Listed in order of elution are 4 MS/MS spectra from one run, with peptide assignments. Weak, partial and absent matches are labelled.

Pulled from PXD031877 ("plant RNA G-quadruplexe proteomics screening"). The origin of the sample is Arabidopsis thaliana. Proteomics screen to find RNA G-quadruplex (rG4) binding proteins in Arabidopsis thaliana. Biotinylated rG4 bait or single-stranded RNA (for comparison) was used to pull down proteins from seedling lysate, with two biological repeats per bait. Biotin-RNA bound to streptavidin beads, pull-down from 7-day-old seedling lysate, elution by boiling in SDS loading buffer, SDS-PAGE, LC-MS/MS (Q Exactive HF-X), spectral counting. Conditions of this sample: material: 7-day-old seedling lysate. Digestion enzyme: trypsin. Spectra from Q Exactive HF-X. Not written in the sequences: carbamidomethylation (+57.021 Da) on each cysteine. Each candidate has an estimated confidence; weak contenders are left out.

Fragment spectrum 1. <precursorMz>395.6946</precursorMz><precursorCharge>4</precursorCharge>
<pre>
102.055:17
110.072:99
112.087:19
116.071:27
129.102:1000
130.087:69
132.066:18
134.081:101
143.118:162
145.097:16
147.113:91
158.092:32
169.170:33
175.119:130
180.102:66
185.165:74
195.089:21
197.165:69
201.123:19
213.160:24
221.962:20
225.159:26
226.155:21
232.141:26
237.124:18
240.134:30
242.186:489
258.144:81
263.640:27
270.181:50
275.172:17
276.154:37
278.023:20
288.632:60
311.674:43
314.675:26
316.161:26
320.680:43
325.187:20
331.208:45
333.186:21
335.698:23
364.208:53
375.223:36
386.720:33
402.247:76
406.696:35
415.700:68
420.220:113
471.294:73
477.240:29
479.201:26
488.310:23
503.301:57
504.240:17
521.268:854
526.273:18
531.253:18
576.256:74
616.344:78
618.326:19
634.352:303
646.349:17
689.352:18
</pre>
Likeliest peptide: no confident match

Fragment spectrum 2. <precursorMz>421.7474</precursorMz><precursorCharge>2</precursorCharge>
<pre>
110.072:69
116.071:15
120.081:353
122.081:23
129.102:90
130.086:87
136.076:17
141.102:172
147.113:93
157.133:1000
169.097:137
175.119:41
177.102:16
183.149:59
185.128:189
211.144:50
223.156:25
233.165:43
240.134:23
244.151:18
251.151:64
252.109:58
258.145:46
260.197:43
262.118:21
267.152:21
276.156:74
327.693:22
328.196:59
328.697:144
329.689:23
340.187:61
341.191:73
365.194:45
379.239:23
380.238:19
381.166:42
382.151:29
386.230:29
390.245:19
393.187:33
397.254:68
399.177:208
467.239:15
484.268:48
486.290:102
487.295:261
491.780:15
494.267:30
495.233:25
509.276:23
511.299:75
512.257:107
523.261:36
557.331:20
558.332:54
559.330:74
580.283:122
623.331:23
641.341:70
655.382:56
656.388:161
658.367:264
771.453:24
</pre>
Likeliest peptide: ALFNHLK
Match probability: 0.95
Ions assigned:
* 110.072 = imm(H)
* 120.081 = imm(F)
* 129.102 = y1-H2O
* 130.086 = y1-NH3
* 147.113 = y1
* 157.133 = a2
* 185.128 = b2
* 223.156 = internal HL-CO
* 251.151 = internal HL
* 252.109 = internal NH
* 260.197 = y2
* 262.118 = internal FN
* 329.689 = y5++
* 365.194 = internal NHL
* 386.230 = y6++
* 397.254 = y3
* 399.177 = internal FNH
* 511.299 = y4
* 641.341 = y5-NH3
* 658.367 = y5
* 771.453 = y6

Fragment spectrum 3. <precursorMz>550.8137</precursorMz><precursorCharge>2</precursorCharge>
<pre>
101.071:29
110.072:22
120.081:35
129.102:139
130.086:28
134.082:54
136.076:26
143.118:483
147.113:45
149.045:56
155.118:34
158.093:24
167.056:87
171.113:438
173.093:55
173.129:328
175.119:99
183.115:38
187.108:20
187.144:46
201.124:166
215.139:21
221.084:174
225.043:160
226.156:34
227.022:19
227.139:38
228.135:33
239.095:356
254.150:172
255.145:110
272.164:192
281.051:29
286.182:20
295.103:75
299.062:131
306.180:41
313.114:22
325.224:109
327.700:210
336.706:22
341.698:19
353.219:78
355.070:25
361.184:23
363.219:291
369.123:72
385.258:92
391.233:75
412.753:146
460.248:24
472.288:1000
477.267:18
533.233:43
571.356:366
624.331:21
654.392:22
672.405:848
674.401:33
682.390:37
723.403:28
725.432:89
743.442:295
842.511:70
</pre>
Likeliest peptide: no reliable match

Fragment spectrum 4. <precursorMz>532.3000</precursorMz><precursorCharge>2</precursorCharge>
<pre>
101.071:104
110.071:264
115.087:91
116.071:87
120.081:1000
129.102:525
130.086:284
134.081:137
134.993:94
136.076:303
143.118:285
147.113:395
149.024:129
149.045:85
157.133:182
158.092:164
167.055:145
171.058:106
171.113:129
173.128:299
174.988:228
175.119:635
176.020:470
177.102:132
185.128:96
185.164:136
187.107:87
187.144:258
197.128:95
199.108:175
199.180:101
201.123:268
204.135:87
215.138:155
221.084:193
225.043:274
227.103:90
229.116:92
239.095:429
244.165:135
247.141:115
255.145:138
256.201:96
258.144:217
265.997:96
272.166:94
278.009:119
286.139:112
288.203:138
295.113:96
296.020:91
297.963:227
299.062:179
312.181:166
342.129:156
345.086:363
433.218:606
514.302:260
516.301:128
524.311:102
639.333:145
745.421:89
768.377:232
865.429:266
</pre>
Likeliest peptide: not identified